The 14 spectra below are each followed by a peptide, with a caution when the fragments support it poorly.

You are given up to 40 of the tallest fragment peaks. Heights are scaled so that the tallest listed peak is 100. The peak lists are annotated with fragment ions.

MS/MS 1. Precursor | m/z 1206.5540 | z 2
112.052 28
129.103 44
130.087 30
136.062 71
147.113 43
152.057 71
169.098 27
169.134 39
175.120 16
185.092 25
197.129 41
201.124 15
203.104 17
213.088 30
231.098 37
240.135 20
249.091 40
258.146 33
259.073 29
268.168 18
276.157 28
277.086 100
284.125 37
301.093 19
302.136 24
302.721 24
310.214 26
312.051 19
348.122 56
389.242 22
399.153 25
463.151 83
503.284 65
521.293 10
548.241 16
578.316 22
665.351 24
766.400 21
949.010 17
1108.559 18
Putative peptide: not identified
Neutral mass: 2411.093 Da

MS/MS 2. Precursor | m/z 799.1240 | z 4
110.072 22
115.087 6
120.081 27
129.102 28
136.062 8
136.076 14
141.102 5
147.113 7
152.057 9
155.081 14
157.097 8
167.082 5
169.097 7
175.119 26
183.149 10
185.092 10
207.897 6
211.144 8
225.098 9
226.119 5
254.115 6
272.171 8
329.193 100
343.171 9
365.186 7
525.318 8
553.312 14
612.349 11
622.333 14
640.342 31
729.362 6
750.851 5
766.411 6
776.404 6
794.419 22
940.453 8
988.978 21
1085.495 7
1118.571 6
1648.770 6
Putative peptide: no confident match
Neutral mass: 3192.467 Da

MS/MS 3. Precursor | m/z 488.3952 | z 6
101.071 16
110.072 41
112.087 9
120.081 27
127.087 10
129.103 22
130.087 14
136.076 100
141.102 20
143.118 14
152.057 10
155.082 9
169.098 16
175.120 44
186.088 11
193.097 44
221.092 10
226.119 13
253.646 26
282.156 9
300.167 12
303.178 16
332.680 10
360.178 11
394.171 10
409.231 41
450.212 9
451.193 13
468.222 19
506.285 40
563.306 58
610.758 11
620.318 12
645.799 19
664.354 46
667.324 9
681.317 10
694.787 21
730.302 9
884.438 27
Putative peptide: unidentified
Neutral mass: 2924.328 Da

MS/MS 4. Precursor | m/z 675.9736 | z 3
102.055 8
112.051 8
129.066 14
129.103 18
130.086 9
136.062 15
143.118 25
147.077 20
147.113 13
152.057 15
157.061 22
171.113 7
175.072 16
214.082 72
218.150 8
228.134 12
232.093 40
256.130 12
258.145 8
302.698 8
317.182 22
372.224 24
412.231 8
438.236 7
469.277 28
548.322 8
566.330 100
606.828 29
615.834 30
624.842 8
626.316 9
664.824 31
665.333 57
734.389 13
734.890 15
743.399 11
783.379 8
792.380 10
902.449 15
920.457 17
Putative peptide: no reliable match
Neutral mass: 2024.899 Da

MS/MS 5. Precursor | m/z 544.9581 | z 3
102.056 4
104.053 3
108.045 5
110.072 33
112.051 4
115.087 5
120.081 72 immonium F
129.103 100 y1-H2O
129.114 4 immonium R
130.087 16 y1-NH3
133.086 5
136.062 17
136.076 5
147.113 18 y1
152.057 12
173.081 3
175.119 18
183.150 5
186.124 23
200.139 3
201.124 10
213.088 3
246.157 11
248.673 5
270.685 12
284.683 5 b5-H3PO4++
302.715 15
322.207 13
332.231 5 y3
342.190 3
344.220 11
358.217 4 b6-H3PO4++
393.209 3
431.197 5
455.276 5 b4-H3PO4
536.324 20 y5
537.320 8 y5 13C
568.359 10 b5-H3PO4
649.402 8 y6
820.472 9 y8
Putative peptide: KRTS[Phospho]IFGNLGFGKK (leaning, 75%) / KRT[Phospho]SIFGNLGFGKK (doubtful, 25%)
Neutral mass: 1631.852 Da

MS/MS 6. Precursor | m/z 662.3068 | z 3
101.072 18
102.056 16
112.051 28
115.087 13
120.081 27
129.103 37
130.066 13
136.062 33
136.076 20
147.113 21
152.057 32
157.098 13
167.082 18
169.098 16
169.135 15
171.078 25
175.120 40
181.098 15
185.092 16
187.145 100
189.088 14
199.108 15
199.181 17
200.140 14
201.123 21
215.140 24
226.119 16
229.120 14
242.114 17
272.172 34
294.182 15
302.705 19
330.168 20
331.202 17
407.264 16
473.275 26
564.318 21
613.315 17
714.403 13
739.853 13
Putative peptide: none found
Neutral mass: 1983.899 Da

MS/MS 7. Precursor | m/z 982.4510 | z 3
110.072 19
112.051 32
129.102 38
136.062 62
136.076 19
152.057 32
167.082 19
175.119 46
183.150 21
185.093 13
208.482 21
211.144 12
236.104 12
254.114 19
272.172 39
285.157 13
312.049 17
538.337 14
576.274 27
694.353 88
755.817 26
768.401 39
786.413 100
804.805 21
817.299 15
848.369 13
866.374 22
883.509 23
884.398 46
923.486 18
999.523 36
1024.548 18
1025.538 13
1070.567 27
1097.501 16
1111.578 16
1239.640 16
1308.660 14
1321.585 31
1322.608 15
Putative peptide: no peptide assigned
Neutral mass: 2944.331 Da

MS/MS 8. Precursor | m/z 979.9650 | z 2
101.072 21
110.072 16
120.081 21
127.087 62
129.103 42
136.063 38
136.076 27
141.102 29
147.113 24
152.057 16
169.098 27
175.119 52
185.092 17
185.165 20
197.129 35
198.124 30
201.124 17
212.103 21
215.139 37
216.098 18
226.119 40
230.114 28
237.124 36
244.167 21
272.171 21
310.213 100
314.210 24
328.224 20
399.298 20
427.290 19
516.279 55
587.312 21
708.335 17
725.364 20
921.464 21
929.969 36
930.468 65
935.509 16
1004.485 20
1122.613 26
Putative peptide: no confident match
Neutral mass: 1957.915 Da

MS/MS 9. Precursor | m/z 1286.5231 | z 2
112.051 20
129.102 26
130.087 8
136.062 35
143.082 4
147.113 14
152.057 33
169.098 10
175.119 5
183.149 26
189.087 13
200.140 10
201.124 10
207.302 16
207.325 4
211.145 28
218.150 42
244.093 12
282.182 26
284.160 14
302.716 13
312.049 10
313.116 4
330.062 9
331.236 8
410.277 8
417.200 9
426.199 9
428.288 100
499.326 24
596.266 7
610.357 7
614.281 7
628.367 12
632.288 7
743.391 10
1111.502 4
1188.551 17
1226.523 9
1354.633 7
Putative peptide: no confident match
Neutral mass: 2571.032 Da

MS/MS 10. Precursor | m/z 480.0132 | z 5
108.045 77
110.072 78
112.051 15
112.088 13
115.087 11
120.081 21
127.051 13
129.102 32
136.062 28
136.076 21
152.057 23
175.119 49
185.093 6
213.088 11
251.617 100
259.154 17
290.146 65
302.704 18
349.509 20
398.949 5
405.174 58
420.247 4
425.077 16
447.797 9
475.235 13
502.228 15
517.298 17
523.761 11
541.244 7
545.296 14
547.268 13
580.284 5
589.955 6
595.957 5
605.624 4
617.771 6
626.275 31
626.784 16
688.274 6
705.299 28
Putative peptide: unknown
Neutral mass: 2395.030 Da

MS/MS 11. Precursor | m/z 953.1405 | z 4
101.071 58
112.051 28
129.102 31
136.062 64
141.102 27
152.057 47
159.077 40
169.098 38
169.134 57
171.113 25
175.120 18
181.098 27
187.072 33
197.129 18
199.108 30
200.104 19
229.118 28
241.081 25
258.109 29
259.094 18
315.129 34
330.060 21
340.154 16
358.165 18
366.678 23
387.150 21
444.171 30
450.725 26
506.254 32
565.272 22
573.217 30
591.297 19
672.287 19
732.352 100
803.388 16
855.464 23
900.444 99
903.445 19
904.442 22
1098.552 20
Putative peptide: unassigned
Neutral mass: 3808.533 Da

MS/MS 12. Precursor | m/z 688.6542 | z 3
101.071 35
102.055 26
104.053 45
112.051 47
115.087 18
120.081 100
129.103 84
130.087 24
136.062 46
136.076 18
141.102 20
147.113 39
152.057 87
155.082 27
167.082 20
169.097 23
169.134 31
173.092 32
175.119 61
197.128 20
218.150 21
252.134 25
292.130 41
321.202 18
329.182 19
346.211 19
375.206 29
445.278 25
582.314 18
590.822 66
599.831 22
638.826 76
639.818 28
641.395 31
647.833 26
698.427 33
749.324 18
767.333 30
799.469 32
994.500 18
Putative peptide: not identified
Neutral mass: 2062.941 Da

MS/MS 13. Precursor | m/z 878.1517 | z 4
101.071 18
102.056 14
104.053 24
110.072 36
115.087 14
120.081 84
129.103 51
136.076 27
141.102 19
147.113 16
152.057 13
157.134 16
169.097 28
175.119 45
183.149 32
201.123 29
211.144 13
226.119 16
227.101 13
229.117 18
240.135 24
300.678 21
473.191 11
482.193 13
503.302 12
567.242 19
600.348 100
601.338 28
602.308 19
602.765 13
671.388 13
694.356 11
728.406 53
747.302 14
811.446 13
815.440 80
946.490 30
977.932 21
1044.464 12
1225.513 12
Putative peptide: none found
Neutral mass: 3508.578 Da

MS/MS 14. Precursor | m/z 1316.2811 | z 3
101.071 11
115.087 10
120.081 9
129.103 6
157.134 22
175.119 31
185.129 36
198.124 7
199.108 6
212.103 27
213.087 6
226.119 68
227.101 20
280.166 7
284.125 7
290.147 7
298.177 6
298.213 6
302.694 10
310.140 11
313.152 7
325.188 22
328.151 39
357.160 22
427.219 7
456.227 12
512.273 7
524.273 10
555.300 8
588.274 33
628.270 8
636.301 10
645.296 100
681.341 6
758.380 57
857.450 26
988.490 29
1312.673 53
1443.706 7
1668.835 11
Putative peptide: unknown
Neutral mass: 3945.821 Da

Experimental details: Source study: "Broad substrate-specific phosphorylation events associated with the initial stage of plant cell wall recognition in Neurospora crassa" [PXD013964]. Organism of origin: Neurospora crassa. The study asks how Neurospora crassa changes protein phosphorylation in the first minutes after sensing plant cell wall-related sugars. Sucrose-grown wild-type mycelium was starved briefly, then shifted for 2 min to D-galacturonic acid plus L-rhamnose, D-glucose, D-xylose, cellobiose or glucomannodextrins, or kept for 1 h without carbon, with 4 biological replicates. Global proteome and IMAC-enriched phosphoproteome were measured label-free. MS used: Q Exactive.